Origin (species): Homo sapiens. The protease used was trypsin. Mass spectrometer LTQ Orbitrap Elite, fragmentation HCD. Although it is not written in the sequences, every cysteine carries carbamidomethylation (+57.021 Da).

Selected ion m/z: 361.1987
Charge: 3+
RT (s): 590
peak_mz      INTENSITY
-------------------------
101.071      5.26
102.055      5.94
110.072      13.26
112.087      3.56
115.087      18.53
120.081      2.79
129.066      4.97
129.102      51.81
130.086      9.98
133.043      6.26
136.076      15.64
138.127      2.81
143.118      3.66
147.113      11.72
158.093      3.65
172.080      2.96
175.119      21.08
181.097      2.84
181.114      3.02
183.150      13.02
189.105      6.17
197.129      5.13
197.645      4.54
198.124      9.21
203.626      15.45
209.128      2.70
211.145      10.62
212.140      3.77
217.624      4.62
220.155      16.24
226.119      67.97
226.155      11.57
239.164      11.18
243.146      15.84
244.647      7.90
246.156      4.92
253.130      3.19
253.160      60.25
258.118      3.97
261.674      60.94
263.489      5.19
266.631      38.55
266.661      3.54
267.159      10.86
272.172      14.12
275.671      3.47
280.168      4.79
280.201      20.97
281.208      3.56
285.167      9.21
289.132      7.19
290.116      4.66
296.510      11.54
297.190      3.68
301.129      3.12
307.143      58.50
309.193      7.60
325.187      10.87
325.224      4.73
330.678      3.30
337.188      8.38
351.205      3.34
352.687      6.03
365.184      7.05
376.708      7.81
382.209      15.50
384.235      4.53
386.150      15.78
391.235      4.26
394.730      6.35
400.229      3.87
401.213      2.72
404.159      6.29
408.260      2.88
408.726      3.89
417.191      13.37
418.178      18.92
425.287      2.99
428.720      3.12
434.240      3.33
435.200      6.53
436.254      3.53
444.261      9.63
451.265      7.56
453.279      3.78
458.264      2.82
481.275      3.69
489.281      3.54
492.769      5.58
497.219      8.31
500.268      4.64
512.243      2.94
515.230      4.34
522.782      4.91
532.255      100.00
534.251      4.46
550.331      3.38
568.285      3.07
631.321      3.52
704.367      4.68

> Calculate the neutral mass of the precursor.
Applying (m/z − 1.00728) × 3 yields 1080.574 Da.

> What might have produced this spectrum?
{"PKPQVPQCK": "99%"}

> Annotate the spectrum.
101.071 -> imm(Q) | 129.102 -> y1-H2O+ | 130.086 -> y1-NH3+ | 133.043 -> imm(C(cam)) | 147.113 -> y1+ | 209.128 -> b2-NH3+ | 217.624 -> b4-NH3++ | 226.155 -> b2+ | 258.118 -> y4-NH3++ | 266.631 -> y4++ | 267.159 -> b5-NH3++ | 275.671 -> b5++ | 289.132 -> y2-H2O+ | 290.116 -> y2-NH3+ | 307.143 -> y2+ | 325.187 -> int(PQV) | 386.150 -> int(PQC) | 417.191 -> y3-H2O+ | 418.178 -> y3-NH3+ | 428.720 -> y7++ | 434.240 -> b4-NH3+ | 435.200 -> y3+ | 451.265 -> b4+ | 453.279 -> int(KPQV) | 492.769 -> y8++ | 515.230 -> y4-NH3+ | 532.255 -> y4+ | 550.331 -> b5+ | 631.321 -> y5+

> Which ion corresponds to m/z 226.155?
The identity of the m/z 226.155 peak is b2+: the first 2 residues (PK), charge 1+.

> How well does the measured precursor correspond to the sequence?
Error -0.7 ppm vs. calculated m/z 361.1989.

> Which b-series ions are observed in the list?
b2, b4 and b5.